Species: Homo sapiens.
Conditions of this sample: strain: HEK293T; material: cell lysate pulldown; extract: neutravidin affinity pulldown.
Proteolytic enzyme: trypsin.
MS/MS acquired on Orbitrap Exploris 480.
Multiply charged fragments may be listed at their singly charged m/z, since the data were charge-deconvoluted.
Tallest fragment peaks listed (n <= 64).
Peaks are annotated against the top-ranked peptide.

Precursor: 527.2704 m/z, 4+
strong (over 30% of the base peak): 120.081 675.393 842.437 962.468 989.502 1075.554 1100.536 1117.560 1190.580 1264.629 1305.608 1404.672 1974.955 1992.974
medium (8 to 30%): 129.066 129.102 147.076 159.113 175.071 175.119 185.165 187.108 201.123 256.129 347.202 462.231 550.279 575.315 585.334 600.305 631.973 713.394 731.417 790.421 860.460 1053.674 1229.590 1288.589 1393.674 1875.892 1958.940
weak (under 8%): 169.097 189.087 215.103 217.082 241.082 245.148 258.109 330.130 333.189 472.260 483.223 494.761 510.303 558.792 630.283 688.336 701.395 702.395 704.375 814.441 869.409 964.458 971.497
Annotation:
175.119  y1 +R
245.148  y4++ +SAR
731.417  y6 +LE
860.460  y7 +Q[Deamidated]
1264.629  y10 +FQE
1393.674  y11 +E
869.409  y14++ +SEQ
631.973  y15+++ +R
1992.974  y16 +V
585.334  b5
713.394  b6 +Q
842.437  b7 +E
989.502  b8 +F
1117.560  b9 +Q
472.260  y4-NH3
1875.892  y15-H2O
1974.955  y16-H2O
971.497  b8-H2O
1100.536  b9-NH3
550.279  b9-H2O++
1229.590  b10-NH3
185.165  a2
814.441  a7
189.087  SE-CO internal
217.082  SE internal
258.109  EQ internal
120.081  immonium F
Candidate peptides: {"IVRSEQEFQEQ[Deamidated]LESARR": "fairly high"}
Molecular formula: C88H144N28O32 | Monoisotopic mass: 2105.0501 Da | Precursor error: +1.1 ppm | Matched intensity: 44% | Bonds covered: 12 of 16 | Observed mass: 2105.052 Da